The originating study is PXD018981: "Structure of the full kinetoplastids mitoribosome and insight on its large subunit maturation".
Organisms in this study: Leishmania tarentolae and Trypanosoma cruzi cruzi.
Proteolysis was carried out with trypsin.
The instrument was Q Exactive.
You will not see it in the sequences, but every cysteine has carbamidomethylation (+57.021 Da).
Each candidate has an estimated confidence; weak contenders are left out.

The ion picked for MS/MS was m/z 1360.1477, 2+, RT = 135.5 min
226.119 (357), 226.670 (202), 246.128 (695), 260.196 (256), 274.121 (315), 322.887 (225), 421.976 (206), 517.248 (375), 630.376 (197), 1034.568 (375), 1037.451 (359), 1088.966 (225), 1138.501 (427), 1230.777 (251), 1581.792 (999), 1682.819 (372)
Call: CLKDGWNYTPSFDTPQWSYLLK (fairly confident)
Modifications: only the fixed ones
Formula: C127H179N29O36S
Monoisotopic mass: 2718.2788 Da
Error: +0.7 ppm
Share of listed intensity explained: 78%
Backbone bonds with an ion: 6 of 21
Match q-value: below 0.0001
Protein: Uncharacterized protein (LtaPh_3007200, A0A640KLP6)
Precursor neutral mass: 2718.281 Da
Stretches of unproven order: C1-L2, K3-D4, G5-Y8, P10-T14, P15-L20, L21-K22
Ions assigned:
1581.792  y13
246.128  a2
1138.501  b9
517.248  b4
1034.568  y8
1682.819  y14
1037.451  b8
226.119  PQ internal
274.121  b2
260.196  y2